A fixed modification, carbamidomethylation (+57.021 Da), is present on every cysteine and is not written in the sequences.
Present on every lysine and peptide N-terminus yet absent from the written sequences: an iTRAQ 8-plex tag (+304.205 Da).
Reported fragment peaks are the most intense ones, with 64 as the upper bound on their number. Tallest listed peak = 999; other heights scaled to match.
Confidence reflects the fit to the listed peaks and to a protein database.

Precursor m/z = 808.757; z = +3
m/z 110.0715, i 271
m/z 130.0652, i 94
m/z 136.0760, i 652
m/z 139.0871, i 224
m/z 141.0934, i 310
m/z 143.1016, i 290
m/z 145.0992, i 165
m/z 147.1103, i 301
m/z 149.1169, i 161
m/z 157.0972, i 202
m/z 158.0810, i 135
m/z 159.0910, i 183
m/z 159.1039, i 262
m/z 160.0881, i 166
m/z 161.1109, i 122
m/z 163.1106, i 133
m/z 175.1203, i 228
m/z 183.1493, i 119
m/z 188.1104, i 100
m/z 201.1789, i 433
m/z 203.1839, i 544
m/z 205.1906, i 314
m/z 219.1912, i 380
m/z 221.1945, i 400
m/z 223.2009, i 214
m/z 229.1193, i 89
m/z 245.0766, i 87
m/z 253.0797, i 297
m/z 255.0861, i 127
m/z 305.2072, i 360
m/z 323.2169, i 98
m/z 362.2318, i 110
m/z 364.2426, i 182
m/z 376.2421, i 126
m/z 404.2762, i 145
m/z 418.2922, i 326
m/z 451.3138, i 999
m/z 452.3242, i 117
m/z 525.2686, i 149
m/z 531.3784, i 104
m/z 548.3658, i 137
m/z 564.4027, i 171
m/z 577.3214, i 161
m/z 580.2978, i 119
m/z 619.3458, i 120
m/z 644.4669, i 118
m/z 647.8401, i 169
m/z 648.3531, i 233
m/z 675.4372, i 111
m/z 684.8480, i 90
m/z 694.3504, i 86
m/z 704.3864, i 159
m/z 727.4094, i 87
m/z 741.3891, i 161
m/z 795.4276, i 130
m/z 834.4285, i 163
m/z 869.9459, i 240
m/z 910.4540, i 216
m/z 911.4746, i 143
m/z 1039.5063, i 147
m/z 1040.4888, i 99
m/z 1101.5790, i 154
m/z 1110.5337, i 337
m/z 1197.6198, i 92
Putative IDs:
#1 SGQAFDEAFAEFQQLK (confidence 99%)
Mods: only the fixed ones
Chemical formula: C96[13C]14H166N26[15N]2O33
Calculated monoisotopic mass: 2423.2582 Da
Precursor neutral mass: 2423.249 Da
Termini: one end was not made by the enzyme
Interpreted peaks: y1 451.31; y2 564.40; b3 577.32; b4 648.35; b5 795.43; b6 910.45; b7 1039.51; b8 1110.53; y3-NH3 675.44; a1 364.24

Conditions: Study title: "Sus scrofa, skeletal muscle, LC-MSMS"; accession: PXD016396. Organism(s): Sus scrofa domesticus. Weaned piglets were fed a control diet (1.31% lysine), a lysine-deficient diet (0.83%), or a lysine-deficient diet followed by rescue with the control level, to test whether satellite cells and the mTORC1 pathway mediate lysine-driven muscle growth. Longissimus dorsi muscle from day 28 was analysed by 8-plex iTRAQ proteomics, with the three diet groups multiplexed in each run. Conditions of this sample: run type: fraction series; strain: Duroc x Landrace x Large White crossbred; material: longissimus dorsi skeletal muscle; multiplexed diets: control (1.31% lysine), lysine deficiency (0.83% lysine), lysine rescue, pooled reference; fraction: 14. The proteins had been digested by trypsin. Mass spectrometer: Orbitrap Fusion. Fragmentation method: HCD.